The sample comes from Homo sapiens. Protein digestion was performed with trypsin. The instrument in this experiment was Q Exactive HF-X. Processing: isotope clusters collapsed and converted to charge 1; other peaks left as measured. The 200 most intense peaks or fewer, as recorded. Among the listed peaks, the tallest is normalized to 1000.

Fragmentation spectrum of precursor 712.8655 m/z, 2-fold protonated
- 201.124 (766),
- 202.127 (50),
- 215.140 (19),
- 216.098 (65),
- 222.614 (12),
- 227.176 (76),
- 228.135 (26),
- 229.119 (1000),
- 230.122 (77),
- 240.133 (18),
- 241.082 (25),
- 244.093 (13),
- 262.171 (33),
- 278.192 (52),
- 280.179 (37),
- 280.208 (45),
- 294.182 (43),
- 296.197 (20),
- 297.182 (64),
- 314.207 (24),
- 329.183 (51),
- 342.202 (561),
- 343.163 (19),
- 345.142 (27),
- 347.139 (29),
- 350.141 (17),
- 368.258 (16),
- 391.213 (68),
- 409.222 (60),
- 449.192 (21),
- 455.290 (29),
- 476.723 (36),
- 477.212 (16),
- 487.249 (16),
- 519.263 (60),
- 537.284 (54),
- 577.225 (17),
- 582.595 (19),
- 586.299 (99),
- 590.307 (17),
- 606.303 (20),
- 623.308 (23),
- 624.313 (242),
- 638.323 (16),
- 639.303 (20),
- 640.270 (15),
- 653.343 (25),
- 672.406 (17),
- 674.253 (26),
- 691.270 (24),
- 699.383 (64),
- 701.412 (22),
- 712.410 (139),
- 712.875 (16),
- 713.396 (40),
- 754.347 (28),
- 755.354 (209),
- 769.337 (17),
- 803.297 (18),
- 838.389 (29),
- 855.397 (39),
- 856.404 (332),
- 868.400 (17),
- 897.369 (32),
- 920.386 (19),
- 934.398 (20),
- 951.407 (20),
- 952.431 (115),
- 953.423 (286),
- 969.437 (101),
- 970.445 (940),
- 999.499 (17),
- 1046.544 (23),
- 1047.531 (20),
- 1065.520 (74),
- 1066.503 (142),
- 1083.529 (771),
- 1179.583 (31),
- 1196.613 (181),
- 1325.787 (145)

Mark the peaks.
[(280.179, "y2"), (409.222, "y3"), (537.284, "y4"), (624.313, "y5"), (755.354, "y6"), (856.404, "y7"), (970.445, "y8"), (1083.529, "y9"), (1196.613, "y10"), (229.119, "b2"), (342.202, "b3"), (455.290, "b4"), (262.171, "y2-H2O"), (391.213, "y3-H2O"), (519.263, "y4-H2O"), (606.303, "y5-H2O"), (838.389, "y7-H2O"), (952.431, "y8-H2O"), (953.423, "y8-NH3"), (476.723, "y8-H2O++"), (477.212, "y8-NH3++"), (1065.520, "y9-H2O"), (1066.503, "y9-NH3"), (1179.583, "y10-NH3"), (201.124, "a2"), (314.207, "a3"), (712.875, "precursor++"), (216.098, "internal NT"), (227.176, "internal LL"), (228.135, "internal LN"), (329.183, "internal LNT"), (345.142, "internal SQE"), (347.139, "internal NTM"), (202.127, "a2 M+1"), (230.122, "b2 M+1")]

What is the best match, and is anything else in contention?
DLLLNTMSQEEK(+4.03) (confident)

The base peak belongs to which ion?
At m/z 229.119 the ion is b2, which denotes the first 2 residues (DL), charge 1+.